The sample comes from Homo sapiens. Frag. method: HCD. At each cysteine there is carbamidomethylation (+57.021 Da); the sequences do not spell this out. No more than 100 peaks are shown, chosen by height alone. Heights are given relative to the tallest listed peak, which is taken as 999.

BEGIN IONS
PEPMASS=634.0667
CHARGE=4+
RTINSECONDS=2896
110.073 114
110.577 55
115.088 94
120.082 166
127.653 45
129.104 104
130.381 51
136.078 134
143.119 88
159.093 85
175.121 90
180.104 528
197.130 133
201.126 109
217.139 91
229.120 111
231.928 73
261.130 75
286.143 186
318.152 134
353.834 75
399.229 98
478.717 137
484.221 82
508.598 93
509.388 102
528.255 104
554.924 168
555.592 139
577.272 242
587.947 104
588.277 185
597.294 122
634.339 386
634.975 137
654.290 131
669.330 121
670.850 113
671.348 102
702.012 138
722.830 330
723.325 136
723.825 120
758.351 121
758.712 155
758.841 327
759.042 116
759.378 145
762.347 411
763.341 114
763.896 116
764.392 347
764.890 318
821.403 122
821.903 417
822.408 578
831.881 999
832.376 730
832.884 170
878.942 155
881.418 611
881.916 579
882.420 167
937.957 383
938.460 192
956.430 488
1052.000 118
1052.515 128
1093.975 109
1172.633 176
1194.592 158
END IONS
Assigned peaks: [(175.121, "y1 +R"), (762.347, "y7"), (956.430, "y9 +GH"), (478.717, "y9++"), (528.255, "y10++ +V"), (654.290, "y12++ +DH"), (722.830, "y13++ +H"), (758.351, "y14++ +A"), (831.881, "y15++ +F"), (554.924, "y15+++"), (881.418, "y16++ +V"), (587.947, "y16+++"), (937.957, "y17++ +L"), (261.130, "b2 +LM(+15.99)"), (318.152, "b3 +G"), (197.130, "b2-CH4SO"), (201.126, "internal LD-CO"), (229.120, "internal LD"), (286.143, "internal GLD"), (399.229, "internal GLDL"), (110.073, "Imm-H"), (120.082, "Imm-F"), (588.277, "y16+++ 13C"), (723.325, "y13++ 13C"), (723.825, "y13++ 13C2"), (832.376, "y15++ 13C"), (832.884, "y15++ 13C2"), (881.916, "y16++ 13C"), (882.420, "y16++ 13C2"), (938.460, "y17++ 13C")]
Candidate sequences:
1. LM(+15.99)GLDLLVFAHDHVGHGQSEGER (confidence 99%)
Mods: oxidation on M2
Calculated mass: 2532.2180 Da
Intensity explained: 52%
Order not shown by the fragments: L1-M2, L4-L6, D12-H13, G15-H16, G17-E22